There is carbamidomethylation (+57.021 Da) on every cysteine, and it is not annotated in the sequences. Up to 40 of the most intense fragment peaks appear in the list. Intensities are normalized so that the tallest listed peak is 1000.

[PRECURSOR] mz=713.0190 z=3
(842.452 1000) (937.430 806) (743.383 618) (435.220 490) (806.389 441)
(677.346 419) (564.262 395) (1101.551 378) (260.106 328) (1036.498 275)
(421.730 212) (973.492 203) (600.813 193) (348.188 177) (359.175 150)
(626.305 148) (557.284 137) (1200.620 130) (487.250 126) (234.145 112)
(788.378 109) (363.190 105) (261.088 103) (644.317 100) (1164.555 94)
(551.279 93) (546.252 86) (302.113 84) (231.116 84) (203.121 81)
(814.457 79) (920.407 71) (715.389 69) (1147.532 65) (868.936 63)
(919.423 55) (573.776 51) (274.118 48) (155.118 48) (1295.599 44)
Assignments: internal VM-28 = 203.121; internal VM = 231.116; y(2) = 234.145; internal MQ = 260.106; internal ME = 261.088; y(5)-17^2+ = 274.118; internal DW = 302.113; y(3) = 348.188; internal VMQ = 359.175; b(6)-18^2+ = 363.190; b(7)^2+ = 421.730; y(4) = 435.220; b(8)^2+ = 487.250; y(5)-18 = 546.252; b(9)^2+ = 551.279; b(4) = 557.284; y(5) = 564.262; y(10)-18^2+ = 573.776; b(10)^2+ = 600.813; b(5)-18 = 626.305; b(5) = 644.317; y(6) = 677.346; a(6) = 715.389; b(6) = 743.383; y(7)-18 = 788.378; y(7) = 806.389; a(7) = 814.457; b(7) = 842.452; y(8)-18 = 919.423; y(8)-17 = 920.407; y(8) = 937.430; b(8) = 973.492; y(9) = 1036.498; b(9) = 1101.551; y(10)-17 = 1147.532; y(10) = 1164.555; b(10) = 1200.620; y(11) = 1295.599
Top candidate: RDWVSVVMQVMELESNSK, near certain, 99%
Mods: none
Mass error: +0.4 ppm
Bond coverage: 13 of 17
Protein match: Angiopoietin-related protein 7 (ANGPTL7, O43827)
Species: Homo sapiens
Precursor neutral mass: 2136.035 Da
Order not fixed by the main ion series: R1-V4, S17-K18

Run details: Biological source: Homo sapiens. Note that fragmentation was by HCD.